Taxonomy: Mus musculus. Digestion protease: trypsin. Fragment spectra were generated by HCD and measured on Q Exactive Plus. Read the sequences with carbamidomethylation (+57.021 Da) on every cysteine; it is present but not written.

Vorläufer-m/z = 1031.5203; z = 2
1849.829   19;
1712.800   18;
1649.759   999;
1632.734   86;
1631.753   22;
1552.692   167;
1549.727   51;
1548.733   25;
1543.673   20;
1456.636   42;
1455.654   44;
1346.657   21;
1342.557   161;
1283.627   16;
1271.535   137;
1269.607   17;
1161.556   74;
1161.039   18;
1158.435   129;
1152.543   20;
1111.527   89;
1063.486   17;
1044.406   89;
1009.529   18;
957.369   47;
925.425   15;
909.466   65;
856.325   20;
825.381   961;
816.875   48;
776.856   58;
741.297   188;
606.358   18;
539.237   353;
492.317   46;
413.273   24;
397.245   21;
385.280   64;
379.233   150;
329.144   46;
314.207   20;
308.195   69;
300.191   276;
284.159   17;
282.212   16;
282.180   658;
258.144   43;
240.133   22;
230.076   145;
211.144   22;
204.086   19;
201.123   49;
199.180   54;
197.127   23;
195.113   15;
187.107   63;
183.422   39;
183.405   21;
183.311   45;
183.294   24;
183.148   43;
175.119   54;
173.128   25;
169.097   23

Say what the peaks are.
y1 +R 175.119; y4 +GFC 539.237; y6 +SD 741.297; y7 +D 856.325; y8 +T 957.369; y9 +S 1044.406; y10 +N 1158.435; y11 +L 1271.535; y12 +A 1342.557; y13 +I 1455.654; y14 +P 1552.692; y14++ 776.856; y15 +P 1649.759; y15++ 825.381; b2 +VS 187.107; b3 +I 300.191; b4 +I 413.273; y15-H2O 1631.753; y15-NH3 1632.734; y15-NH3++ 816.875; b2-H2O 169.097; b3-H2O 282.180; b5-H2O 492.317; a4 385.280; internal SI-CO 173.128; internal IP-CO 183.148; internal PP 195.113; internal SI 201.123; internal IP 211.144; internal IPP 308.195; internal SII 314.207; internal PPIA 379.233; internal PPIALN 606.358

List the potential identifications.
VSIIPPIALNSTDSDGFCR
Match probability: 99%